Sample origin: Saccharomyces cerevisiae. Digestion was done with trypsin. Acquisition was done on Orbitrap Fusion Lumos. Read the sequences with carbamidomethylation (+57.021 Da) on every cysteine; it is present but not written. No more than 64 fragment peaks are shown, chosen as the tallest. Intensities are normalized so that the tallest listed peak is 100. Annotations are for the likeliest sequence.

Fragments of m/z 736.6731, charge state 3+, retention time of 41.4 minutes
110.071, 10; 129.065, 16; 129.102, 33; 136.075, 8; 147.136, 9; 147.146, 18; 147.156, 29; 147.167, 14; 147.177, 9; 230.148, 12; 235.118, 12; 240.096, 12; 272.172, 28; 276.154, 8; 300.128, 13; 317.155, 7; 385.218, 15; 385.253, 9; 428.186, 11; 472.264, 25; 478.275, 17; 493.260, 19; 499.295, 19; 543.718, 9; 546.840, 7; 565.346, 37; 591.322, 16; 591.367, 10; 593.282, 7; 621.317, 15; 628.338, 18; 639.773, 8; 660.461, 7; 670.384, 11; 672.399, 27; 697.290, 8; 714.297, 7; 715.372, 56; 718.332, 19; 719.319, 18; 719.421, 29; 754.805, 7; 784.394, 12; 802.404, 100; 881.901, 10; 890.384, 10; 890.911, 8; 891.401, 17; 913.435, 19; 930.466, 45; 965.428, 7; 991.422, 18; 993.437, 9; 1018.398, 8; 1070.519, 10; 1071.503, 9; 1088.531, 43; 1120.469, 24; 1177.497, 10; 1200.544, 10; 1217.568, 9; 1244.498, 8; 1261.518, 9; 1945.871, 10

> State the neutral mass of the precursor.
The neutral mass is 2206.997 Da, from (m/z − 1.00728) × 3.

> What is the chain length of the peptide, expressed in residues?
Length: 21 residues.

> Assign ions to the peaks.
y(2) +PR = 272.172; y(3) +L = 385.253; y(4) +N = 499.295; y(5) +E = 628.338; y(6) +S = 715.372; y(7) +S = 802.404; y(8) +Q = 930.466; y(10) +GT = 1088.531; y(11) +E = 1217.568; y(16)^2 = 890.911; b(2) +AG = 129.065; b(4) +GN = 300.128; b(5) +Q = 428.186; b(9) = 890.384; b(10) +T = 991.422; b(11) +E = 1120.469; b(12) +G = 1177.497; b(13)^2 +T = 639.773; y(7)-H2O = 784.394; y(8)-NH3 = 913.435; y(10)-H2O = 1070.519; y(10)-NH3 = 1071.503; y(11)-NH3 = 1200.544; y(16)-H2O^2 = 881.901; b(13)-NH3 = 1261.518; internal-PH = 235.118; imm(H) = 110.071

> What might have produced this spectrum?
AGGNQPHNNTEGTQSSENLPR [0.99]

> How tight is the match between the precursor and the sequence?
We calculate m/z 736.6723, so the error is +1.1 ppm.

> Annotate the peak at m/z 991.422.
The m/z 991.422 peak is b(10), meaning the first 10 residues (AGGNQPHNNT), charge 1+.

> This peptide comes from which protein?
Protein BOP3 (BOP3, P53958), residues 107 to 127.